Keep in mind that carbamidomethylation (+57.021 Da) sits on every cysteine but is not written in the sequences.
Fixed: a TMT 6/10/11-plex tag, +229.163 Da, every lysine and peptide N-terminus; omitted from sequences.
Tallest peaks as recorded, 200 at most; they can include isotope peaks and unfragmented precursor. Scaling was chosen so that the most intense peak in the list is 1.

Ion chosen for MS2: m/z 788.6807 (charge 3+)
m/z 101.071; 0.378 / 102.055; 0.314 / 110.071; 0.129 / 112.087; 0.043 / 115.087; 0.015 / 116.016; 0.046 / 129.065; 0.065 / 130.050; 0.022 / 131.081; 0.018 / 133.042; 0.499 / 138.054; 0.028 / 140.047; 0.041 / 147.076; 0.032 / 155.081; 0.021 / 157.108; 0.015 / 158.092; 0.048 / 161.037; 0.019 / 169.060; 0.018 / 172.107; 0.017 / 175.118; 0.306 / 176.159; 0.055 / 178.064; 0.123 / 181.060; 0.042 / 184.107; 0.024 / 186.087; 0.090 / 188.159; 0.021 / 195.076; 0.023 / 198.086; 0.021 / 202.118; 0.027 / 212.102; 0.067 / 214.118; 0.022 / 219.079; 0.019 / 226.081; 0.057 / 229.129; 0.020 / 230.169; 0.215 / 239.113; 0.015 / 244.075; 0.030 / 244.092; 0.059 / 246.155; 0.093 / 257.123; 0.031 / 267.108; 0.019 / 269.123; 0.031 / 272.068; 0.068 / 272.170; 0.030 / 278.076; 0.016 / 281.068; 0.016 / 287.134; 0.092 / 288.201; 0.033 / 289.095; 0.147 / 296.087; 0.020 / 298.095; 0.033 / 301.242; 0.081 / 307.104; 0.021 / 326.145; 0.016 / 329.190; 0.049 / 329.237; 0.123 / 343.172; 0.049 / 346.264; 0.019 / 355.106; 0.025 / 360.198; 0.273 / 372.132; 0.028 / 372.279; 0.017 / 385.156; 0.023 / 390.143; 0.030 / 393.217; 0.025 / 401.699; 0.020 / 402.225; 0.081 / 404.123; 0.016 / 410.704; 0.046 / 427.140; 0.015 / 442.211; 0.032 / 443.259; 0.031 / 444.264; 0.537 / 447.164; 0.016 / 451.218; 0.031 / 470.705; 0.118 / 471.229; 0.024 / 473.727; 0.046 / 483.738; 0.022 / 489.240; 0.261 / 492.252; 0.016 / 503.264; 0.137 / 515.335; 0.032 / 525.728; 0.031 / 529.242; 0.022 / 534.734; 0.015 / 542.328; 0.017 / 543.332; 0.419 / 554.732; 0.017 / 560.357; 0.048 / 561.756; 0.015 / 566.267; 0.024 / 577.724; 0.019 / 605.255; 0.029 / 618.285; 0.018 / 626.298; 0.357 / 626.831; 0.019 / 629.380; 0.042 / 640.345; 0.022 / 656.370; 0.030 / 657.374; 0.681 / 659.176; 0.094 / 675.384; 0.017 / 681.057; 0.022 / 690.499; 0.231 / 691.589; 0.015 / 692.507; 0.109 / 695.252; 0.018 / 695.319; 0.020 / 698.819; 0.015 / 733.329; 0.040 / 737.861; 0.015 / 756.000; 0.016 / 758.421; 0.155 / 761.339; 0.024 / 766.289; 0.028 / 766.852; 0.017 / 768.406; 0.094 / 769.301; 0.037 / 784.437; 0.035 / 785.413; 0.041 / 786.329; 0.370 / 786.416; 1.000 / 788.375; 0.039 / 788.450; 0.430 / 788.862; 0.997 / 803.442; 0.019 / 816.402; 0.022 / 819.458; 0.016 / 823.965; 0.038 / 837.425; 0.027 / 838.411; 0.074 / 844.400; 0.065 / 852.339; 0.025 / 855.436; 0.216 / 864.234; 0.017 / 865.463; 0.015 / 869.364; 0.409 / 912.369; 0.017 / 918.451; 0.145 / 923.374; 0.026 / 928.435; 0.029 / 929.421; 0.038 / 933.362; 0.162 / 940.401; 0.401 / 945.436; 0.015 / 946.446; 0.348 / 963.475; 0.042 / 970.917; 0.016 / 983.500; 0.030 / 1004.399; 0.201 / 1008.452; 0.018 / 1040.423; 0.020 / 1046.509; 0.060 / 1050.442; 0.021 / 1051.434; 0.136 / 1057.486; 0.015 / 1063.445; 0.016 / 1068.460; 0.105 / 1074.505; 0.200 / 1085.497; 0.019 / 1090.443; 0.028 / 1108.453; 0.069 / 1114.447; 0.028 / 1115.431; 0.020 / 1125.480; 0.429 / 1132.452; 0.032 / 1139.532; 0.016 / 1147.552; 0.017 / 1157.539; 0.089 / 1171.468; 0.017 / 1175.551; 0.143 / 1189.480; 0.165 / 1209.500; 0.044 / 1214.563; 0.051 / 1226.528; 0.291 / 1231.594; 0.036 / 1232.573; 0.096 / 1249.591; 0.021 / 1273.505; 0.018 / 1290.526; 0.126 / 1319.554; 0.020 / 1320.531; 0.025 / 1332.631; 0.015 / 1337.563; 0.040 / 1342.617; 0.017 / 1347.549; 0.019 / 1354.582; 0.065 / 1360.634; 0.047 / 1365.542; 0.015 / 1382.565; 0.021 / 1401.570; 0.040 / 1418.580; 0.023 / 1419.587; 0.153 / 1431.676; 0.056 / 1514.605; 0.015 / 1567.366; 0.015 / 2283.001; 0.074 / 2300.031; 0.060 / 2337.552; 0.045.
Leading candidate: VDVNECQTGQAM(ox)CHENAR
Probability correct: 99%
Chemical formula: C89[13C]4H151N30[15N]O35S3 | Theoretical neutral mass: 2363.0256 Da | Bond coverage: 17 of 17 | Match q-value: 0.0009 | Source protein: EGF-like domain-containing protein (NEMVEDRAFT_v1g22881, A7SBY9) | Location: 211-228 | Protein's organism: Nematostella vectensis | Observed mass: 2363.020 Da
Fragment annotation: 786.416 b5, 657.374 b4, 444.264 b2, 133.042 immonium C(cam), 1125.480 y10-CH4SO, 543.332 b3, 869.364 y7-CH4SO, 940.401 y8-CH4SO, 101.071 immonium Q, 786.329 y6, 626.298 y5, 946.446 b6, 102.055 immonium E, 175.118 y1, 1226.528 y11-CH4SO, 360.198 y3, 489.240 y4, 230.169 intact tag, 1004.399 y8, 1074.505 b7, 1189.480 y10, 933.362 y7, 758.421 a5, 289.095 internal-CQ, 918.451 a6, 1175.551 b8, 1051.434 b16-NH3^2, 110.071 immonium H, 1290.526 y11, 329.237 b1, 1068.460 y9-CH4SO, 1232.573 b9, 768.406 b5-H2O, 246.155 y2, 287.134 internal-QTG, 186.087 internal-GQ, 1157.539 b8-H2O, 301.242 a1, 1354.582 y12-CH4SO, 1046.509 a7, 244.092 internal-NE, 226.081 internal-NE-H2O, 1431.676 b11, 1214.563 b9-H2O, 343.172 y3-NH3, 158.092 y1-NH3, 1360.634 b10, 112.087 immonium R-NH3, 629.380 a4, 1401.570 y12-NH3, 929.421 b6-NH3, 769.301 y6-NH3, 298.095 internal-CH, 515.335 a3, 1132.452 y9, 269.123 internal-QTG-H2O, 257.123 internal-GQA, 390.143 internal-CQT, 928.435 b6-H2O, 1114.447 y9-H2O, 372.132 internal-CQT-H2O, 471.229 y4-H2O, 385.156 y6-NH3^2, 1418.580 y12, 640.345 b4-NH3, 214.118 internal-VN, 229.129 y2-NH3, 1115.431 y9-NH3, 219.079 internal-AM(ox), 267.108 internal-HE, 1273.505 y11-NH3, 1342.617 b10-H2O, 1171.468 y10-H2O, 1147.552 a8, 404.123 internal-NEC, 447.164 internal-CQTG, 157.108 y1-H2O, 1332.631 a10, 239.113 internal-HE-CO, 1057.486 b7-NH3, 427.140 internal-CHE

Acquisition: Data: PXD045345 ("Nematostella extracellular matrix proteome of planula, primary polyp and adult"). The specimen is from Nematostella vectensis. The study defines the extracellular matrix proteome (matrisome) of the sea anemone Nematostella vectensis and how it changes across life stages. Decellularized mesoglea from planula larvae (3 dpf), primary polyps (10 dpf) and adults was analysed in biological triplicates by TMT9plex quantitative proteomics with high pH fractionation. The sample: material: decellularized mesoglea (extracellular matrix). The protein sample was treated with trypsin for digestion. Acquired on Q Exactive.